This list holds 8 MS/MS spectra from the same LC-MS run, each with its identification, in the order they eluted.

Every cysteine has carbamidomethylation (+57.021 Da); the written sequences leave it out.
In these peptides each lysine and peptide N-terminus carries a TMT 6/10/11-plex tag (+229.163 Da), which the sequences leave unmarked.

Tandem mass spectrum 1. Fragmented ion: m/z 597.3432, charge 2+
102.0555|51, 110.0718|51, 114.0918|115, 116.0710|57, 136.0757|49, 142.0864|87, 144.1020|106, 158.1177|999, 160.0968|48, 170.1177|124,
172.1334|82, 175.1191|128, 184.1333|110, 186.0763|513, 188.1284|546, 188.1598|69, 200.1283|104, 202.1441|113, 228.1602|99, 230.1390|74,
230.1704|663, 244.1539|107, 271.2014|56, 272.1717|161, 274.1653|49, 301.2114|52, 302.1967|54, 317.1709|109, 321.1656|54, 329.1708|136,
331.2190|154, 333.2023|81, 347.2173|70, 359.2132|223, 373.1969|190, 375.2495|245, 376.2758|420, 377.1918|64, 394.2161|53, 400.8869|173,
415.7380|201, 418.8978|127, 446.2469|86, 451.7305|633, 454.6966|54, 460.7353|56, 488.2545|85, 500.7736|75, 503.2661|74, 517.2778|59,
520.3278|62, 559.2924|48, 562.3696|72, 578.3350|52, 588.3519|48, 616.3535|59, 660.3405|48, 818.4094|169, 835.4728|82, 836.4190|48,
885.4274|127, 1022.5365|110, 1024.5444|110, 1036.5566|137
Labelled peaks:
376.2758,y1
578.3350,y3
835.4728,y6
359.2132,b1
446.2469,b2
503.2661,b3
616.3535,b4
818.4094,b6
331.2190,a1
588.3519,a4
102.0555,E immonium
230.1704,tag ion
Putative peptide: ESGLSDK
Match probability: 0.90
Mods: only the fixed ones
Theoretical neutral mass: 1192.6705 Da
Precursor mass error: +1.1 ppm
Cleavages seen: 5 of 6
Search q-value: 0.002
Order not fixed by the main ion series: S5-D6

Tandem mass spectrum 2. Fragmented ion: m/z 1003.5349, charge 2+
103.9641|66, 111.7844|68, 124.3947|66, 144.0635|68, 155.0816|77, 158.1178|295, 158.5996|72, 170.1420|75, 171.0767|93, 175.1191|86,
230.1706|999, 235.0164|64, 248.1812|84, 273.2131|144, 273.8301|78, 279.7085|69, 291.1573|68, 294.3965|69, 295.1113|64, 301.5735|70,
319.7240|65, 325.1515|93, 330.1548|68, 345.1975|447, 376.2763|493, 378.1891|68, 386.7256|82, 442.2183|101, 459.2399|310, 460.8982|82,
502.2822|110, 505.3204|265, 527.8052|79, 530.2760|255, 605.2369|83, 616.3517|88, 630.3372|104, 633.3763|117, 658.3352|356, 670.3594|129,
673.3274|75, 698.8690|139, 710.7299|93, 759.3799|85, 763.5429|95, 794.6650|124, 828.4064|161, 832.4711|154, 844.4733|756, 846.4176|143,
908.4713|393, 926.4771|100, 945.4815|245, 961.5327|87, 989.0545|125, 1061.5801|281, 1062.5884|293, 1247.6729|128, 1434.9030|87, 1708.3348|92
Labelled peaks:
376.2763,y1
505.3204,y2
633.3763,y3
832.4711,y5
1061.5801,y7
1247.6729,y9
345.1975,b1
459.2399,b2
530.2760,b3
658.3352,b4
759.3799,b5
846.4176,b6
945.4815,b7
616.3517,y3-NH3
442.2183,b2-NH3
828.4064,b6-H2O
502.2822,a3
630.3372,a4
230.1706,tag ion
1062.5884,y7 iso1
Putative peptide: DNAQTSVTQAQQEK
Match probability: 0.99
Mods: only the fixed ones
Theoretical neutral mass: 2005.0482 Da
Precursor mass error: +3.5 ppm
Cleavages seen: 11 of 13
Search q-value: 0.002
Order not fixed by the main ion series: T8-Q9, A10-Q11

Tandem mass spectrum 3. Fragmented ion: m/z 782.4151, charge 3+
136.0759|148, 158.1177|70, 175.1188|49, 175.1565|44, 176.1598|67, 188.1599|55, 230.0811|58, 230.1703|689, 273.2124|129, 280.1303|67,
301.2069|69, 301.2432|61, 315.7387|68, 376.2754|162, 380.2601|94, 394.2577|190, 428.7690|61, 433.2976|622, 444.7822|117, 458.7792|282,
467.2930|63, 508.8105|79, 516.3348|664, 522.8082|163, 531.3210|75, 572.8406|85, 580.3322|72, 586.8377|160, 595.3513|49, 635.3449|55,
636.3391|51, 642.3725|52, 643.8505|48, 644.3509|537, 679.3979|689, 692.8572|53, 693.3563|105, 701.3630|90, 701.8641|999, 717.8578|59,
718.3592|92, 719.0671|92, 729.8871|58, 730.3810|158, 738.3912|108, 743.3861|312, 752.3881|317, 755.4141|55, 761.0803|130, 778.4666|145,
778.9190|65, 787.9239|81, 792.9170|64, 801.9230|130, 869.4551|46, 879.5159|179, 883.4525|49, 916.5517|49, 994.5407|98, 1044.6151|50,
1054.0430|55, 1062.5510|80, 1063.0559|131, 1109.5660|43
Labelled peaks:
376.2754,y1
433.2976,y2
580.3322,y3
301.2069,b1
394.2577,b3++
916.5517,b4
458.7792,b4++
1044.6151,b5
522.8082,b5++
586.8377,b6++
644.3509,b7++
701.8641,b8++
752.3881,b9++
801.9230,b10++
883.4525,b11++
516.3348,y3-CH4SO
679.3979,y4-CH4SO
778.4666,y5-CH4SO
879.5159,y6-CH4SO
994.5407,y7-CH4SO
1109.5660,y8-CH4SO
635.3449,b7-H2O++
692.8572,b8-H2O++
693.3563,b8-NH3++
792.9170,b10-H2O++
273.2124,a1
761.0803,prec-CH4SO+++
136.0759,Y immonium
230.1703,tag ion
Putative peptide: AKEEQQDDTVYM(+15.99)GK
Match probability: 0.99
Mods: oxidation on M12
Theoretical neutral mass: 2344.2189 Da
Precursor mass error: +1.9 ppm
Cleavages seen: 12 of 13
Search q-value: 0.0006
Order not fixed by the main ion series: K2-E3

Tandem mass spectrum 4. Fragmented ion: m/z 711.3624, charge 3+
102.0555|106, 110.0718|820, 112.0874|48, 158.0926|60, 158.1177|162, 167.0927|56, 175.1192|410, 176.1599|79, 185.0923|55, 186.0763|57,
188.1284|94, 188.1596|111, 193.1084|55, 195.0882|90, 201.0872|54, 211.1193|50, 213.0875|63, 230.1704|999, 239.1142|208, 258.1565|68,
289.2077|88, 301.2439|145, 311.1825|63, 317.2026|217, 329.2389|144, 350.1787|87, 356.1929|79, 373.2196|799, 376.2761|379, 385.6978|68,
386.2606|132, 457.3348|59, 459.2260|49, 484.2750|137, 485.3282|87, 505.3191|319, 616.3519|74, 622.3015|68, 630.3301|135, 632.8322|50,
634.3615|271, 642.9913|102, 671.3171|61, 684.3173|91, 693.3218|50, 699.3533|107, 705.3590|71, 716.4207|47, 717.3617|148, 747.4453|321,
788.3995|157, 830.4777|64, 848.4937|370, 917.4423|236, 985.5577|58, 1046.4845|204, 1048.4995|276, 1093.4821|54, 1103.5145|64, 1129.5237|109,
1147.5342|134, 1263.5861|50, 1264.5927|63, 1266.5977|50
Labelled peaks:
376.2761,y1
505.3191,y2
634.3615,y3
747.4453,y4
848.4937,y5
985.5577,y6
317.2026,b1
630.3301,b4
717.3617,b5
788.3995,b6
917.4423,b7
1046.4845,b8
1147.5342,b9
693.3218,b11++
616.3519,y3-H2O
830.4777,y5-H2O
484.2750,y6-H2O++
699.3533,b5-H2O
1129.5237,b9-H2O
684.3173,b11-H2O++
289.2077,a1
386.2606,a2
705.3590,prec-H2O+++
185.0923,int(PS)
201.0872,int(AE)
211.1193,int(TH-CO)
239.1142,int(TH)
102.0555,E immonium
110.0718,H immonium
230.1704,tag ion
Putative peptide: SPSESAEETHTLEEK
Match probability: 0.99
Mods: only the fixed ones
Theoretical neutral mass: 2131.0687 Da
Precursor mass error: -1.5 ppm
Cleavages seen: 12 of 14
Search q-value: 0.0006
Order not fixed by the main ion series: P2-E4

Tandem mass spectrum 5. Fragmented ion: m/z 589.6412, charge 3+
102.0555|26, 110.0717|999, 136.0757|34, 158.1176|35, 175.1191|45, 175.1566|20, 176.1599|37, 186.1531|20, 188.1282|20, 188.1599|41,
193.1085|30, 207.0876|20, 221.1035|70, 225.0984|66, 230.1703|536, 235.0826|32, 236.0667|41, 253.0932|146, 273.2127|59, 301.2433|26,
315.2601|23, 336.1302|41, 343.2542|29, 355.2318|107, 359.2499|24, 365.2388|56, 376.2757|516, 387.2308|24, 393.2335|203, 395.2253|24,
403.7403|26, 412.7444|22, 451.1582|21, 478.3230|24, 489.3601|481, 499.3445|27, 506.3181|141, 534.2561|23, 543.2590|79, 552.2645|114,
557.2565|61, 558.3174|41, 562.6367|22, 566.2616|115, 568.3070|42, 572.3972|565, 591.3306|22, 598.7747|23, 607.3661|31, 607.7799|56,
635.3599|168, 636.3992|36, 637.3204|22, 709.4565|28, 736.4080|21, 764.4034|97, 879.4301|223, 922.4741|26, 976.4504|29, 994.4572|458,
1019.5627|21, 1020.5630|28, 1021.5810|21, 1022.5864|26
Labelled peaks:
376.2757,y1
489.3601,y2
636.3992,y3
387.2308,y4++
393.2335,b1
506.3181,b2
635.3599,b3
764.4034,b4
879.4301,b5
994.4572,b6
566.2616,b7++
359.2499,y1-NH3
572.3972,y3-CH4SO
709.4565,y4-CH4SO
355.2318,y4-CH4SO++
976.4504,b6-H2O
557.2565,b7-H2O++
365.2388,a1
478.3230,a2
607.3661,a3
736.4080,a4
568.3070,prec-CH4SO+++
225.0984,int(DH-CO)
253.0932,int(DH)
102.0555,E immonium
110.0717,H immonium
136.0757,Y immonium
230.1703,tag ion
Putative peptide: YLEEDDHM(+15.99)IK
Match probability: 0.99
Mods: oxidation on M8
Theoretical neutral mass: 1765.8962 Da
Precursor mass error: +3.1 ppm
Cleavages seen: 9 of 9
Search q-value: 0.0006
Order not fixed by the main ion series: none

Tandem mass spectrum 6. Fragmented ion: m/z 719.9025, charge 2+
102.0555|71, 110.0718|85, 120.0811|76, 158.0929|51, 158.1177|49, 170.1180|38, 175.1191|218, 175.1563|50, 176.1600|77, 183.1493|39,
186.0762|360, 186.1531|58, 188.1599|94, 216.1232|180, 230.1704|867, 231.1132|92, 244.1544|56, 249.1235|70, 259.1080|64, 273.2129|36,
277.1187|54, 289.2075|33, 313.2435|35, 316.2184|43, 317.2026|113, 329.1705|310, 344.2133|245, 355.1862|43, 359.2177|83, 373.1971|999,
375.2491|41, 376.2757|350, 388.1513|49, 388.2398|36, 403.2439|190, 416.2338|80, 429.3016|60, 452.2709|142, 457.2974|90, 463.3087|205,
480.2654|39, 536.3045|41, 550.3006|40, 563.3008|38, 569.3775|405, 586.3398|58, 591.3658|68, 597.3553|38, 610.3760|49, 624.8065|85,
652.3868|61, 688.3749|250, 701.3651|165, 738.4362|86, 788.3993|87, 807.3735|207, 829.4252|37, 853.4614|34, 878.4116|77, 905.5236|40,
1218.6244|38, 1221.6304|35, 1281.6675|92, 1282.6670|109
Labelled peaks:
376.2757,y1
463.3087,y2
610.3760,y3
738.4362,y4
853.4614,y5
344.2133,b1
457.2974,b2
586.3398,b3
701.3651,b4
829.4252,b5
316.2184,a1
429.3016,a2
102.0555,E immonium
120.0811,F immonium
230.1704,tag ion
Putative peptide: NLEDQFSK
Match probability: 0.99
Mods: only the fixed ones
Theoretical neutral mass: 1437.7869 Da
Precursor mass error: +2.4 ppm
Cleavages seen: 7 of 7
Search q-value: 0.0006
Order not fixed by the main ion series: none

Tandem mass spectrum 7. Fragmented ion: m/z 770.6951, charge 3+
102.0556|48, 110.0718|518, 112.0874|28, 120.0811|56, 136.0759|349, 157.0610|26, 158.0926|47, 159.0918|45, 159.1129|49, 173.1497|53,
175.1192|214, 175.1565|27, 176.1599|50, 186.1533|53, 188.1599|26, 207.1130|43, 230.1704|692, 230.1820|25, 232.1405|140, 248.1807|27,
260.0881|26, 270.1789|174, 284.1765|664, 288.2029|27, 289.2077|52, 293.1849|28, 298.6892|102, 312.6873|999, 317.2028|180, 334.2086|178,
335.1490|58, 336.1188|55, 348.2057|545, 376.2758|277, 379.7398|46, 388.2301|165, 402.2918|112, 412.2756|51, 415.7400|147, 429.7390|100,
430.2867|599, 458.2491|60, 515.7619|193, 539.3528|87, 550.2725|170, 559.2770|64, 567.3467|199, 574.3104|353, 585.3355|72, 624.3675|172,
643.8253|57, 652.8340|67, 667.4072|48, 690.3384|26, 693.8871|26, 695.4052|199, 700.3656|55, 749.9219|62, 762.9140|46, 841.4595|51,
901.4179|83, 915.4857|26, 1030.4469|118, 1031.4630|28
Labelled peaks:
175.1192,y1
232.1405,y2
388.2301,y4
574.3104,y5
317.2028,b1
430.2867,b2
567.3467,b3
284.1765,b3++
624.3675,b4
312.6873,b4++
695.4052,b5
348.2057,b5++
429.7390,b6++
915.4857,b7
458.2491,b7++
515.7619,b8++
559.2770,b9++
158.0926,y1-NH3
901.4179,y8-CH4SO
412.2756,b2-H2O
550.2725,b9-H2O++
289.2077,a1
402.2918,a2
539.3528,a3
667.4072,a5
260.0881,int(GDS)
336.1188,int(YGD)
102.0556,E immonium
110.0718,H immonium
112.0874,R-NH3 immonium
136.0759,Y immonium
159.0918,W immonium
230.1704,tag ion
Putative peptide: SLHGAYGDSVEEM(+15.99)DWGVGR
Match probability: 0.99
Mods: oxidation on M13
Theoretical neutral mass: 2309.0586 Da
Precursor mass error: +2.1 ppm
Cleavages seen: 13 of 18
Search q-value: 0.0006
Order not fixed by the main ion series: V10-D14, G16-V17

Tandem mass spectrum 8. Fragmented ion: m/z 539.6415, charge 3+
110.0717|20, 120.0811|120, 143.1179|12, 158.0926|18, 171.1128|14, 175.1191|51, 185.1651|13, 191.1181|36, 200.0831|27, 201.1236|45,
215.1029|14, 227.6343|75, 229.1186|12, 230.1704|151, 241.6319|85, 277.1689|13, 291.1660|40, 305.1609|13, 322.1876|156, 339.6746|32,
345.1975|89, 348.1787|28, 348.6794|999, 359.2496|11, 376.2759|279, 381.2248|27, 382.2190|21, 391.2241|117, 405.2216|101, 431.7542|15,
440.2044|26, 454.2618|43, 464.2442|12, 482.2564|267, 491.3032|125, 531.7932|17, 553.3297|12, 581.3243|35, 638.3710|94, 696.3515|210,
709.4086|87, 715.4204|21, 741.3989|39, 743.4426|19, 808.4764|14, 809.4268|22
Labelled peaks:
376.2759,y1
491.3032,y2
638.3710,y3
709.4086,y4
808.4764,y5
345.1975,b1
482.2564,b2
241.6319,b2++
581.3243,b3
291.1660,b3++
696.3515,b4
348.6794,b4++
405.2216,b5++
359.2496,y1-NH3
464.2442,b2-H2O
339.6746,b4-H2O++
454.2618,a2
553.3297,a3
143.1179,int(VA-CO)
171.1128,int(VA)
201.1236,int(DI-CO)
215.1029,int(VD)
229.1186,int(DI)
110.0717,H immonium
120.0811,F immonium
230.1704,tag ion
Putative peptide: DHVDIVAFDK
Match probability: 0.99
Mods: only the fixed ones
Theoretical neutral mass: 1615.8976 Da
Precursor mass error: +3.2 ppm
Cleavages seen: 9 of 9
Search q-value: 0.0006
Order not fixed by the main ion series: none

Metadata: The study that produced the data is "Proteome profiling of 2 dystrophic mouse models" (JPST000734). Species: Mus musculus. Protease for the digest: trypsin. How were the spectra acquired? On Q Exactive, using HCD.